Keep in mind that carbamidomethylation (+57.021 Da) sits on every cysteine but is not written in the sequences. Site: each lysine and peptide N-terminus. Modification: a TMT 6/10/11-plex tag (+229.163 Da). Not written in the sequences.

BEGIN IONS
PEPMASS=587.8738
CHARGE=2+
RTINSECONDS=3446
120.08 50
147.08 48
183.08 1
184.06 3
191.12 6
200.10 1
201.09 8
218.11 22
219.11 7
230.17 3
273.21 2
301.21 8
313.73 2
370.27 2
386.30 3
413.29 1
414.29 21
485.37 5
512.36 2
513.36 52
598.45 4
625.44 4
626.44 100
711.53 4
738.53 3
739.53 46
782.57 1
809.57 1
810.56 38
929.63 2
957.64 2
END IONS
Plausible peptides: {"ALVLIAFAQ": "99%"}
Molecular formula: C54[13C]4H96N11[15N]O13
Bond coverage: 8 of 8
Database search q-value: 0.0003
Measured neutral mass: 1173.733 Da
Peptide ends: one end was not made by the enzyme
Order taken from the database: none
Fragment assignments: 120.08 = F immonium; 147.08 = y1; 191.12 = int AF-28; 200.10 = y2-18; 201.09 = y2-17; 218.11 = y2; 219.11 = int AF; 230.17 = cleaved tag; 273.21 = a1; 301.21 = b1; 386.30 = a2; 414.29 = b2; 485.37 = a3; 513.36 = b3; 598.45 = a4; 626.44 = b4; 711.53 = a5; 739.53 = b5; 782.57 = a6; 810.56 = b6; 929.63 = a7; 957.64 = b7

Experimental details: The specimen is from Homo sapiens. Recorded for this sample: material: vitreous humor. The protease here was trypsin. Mass spectrometer Orbitrap Exploris 480, fragmentation HCD.